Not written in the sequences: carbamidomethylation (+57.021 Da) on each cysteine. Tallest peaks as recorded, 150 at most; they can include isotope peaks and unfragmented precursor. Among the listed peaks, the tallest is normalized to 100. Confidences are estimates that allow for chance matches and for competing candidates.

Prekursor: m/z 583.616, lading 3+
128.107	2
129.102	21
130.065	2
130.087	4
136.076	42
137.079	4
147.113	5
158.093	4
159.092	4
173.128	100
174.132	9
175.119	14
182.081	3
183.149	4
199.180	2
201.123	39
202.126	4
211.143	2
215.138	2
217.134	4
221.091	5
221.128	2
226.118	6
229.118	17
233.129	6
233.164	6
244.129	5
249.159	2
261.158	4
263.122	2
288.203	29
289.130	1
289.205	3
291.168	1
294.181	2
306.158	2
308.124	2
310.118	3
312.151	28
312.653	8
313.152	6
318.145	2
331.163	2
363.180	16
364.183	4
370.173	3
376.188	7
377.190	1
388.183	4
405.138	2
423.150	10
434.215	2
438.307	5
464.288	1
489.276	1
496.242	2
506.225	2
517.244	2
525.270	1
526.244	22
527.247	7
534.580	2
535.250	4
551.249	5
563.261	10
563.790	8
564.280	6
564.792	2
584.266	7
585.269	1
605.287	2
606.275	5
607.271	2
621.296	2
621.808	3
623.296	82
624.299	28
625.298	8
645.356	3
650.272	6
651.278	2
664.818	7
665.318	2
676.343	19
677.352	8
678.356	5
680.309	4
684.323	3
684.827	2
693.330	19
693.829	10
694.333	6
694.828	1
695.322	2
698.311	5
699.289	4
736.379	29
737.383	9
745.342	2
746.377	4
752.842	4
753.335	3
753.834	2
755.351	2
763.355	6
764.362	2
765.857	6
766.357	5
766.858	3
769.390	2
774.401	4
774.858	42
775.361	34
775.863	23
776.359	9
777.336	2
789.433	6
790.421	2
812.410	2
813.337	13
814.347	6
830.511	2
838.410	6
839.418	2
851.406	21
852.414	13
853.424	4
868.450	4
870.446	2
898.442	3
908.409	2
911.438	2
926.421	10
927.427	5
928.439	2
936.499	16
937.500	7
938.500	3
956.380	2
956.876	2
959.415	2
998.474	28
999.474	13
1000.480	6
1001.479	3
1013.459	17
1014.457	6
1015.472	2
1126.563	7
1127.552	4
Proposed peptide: SLYGSDKFDLPYGMR
Probability correct: 0.99
Formula: C79H117N19O24S; Calculated mass: 1747.8240 Da; Explained intensity: 69%; Backbone bonds with an ion: 13 of 14; Source protein: Type 2 lactosamine alpha-2,3-sialyltransferase (ST3GAL6, Q9Y274); Protein positions: 74-88; Species: Homo sapiens; Stretches of unproven order: S1-L2
What each peak is:
mz,ion
136.076,imm. Y
137.079,imm. Y 13C
158.093,y1-NH3
173.128,a2
174.132,a2 13C
175.119,y1
183.149,internal LP-CO
201.123,b2
202.126,b2 13C
211.143,internal LP
221.091,internal YG
229.118,internal DL
244.129,internal DK
289.130,y2-NH3
306.158,y2
308.124,internal YGS
312.151,y5²⁺
312.653,y5²⁺ 13C
313.152,internal SDK-H2O
318.145,internal PYG
331.163,internal SDK
363.180,y3
364.183,y3 13C
376.188,b7²⁺
388.183,internal GSDK
423.150,internal YGSD
506.225,internal DKFD
526.244,y4
527.247,y4 13C
563.790,y9²⁺
606.275,y5-NH3
621.296,y10²⁺
623.296,y5
624.299,y5 13C
625.298,y5 13C2
664.818,y11²⁺
665.318,y11²⁺ 13C
684.323,y12-H2O²⁺
684.827,y12-H2O²⁺ 13C
693.330,y12²⁺
693.829,y12²⁺ 13C
694.333,y12²⁺ 13C2
694.828,y12²⁺ 13C3
736.379,y6
737.383,y6 13C
765.857,y13-H2O²⁺
766.357,y13-H2O²⁺ 13C
766.858,y13-H2O²⁺ 13C2
774.858,y13²⁺
775.361,y13²⁺ 13C
775.863,y13²⁺ 13C2
776.359,y13²⁺ 13C3
851.406,y7
852.414,y7 13C
853.424,y7 13C2
998.474,y8
999.474,y8 13C
1000.480,y8 13C2
1001.479,y8 13C3
1013.459,b9
1014.457,b9 13C
1126.563,y9

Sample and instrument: The sample was obtained from Homo sapiens. The sample: material: peripheral blood mononuclear cell nuclear extract; treatment: none (nuclear proteome); extract: nuclear extract, FASP digest; method: label-free, SAX fractionation; fraction: SAX pH 6. Fragmentation was carried out by HCD.